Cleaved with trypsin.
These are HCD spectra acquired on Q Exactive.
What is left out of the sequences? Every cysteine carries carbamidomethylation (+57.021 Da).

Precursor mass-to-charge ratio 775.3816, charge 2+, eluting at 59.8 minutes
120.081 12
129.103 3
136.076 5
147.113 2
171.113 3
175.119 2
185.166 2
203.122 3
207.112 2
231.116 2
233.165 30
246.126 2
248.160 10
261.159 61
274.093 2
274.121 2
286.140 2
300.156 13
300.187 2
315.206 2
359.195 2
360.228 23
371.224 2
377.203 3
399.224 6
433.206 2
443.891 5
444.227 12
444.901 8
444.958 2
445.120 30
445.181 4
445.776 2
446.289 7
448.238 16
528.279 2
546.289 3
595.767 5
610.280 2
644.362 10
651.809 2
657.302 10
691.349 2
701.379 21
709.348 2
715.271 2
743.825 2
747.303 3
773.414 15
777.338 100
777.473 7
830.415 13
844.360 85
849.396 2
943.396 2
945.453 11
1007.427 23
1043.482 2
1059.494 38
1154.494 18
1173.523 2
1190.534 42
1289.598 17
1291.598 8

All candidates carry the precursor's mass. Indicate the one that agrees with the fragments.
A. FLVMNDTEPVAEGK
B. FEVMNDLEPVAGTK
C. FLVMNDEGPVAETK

Choice C (FLVMNDEGPVAETK).

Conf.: 0.99
Fragment assignments:
- 120.081: F immonium
- 129.103: y1-H2O
- 147.113: y1
- 171.113: int. VA
- 203.122: int. VM-CO
- 231.116: int. VM
- 233.165: a2
- 248.160: y2
- 261.159: b2
- 300.156: int. VAE
- 359.195: y3-H2O
- 360.228: b3
- 377.203: y3
- 448.238: y4
- 595.767: y11^2
- 644.362: y6
- 701.379: y7
- 830.415: y8
- 945.453: y9
- 1059.494: y10
- 1173.523: y11-NH3
- 1190.534: y11
- 1289.598: y12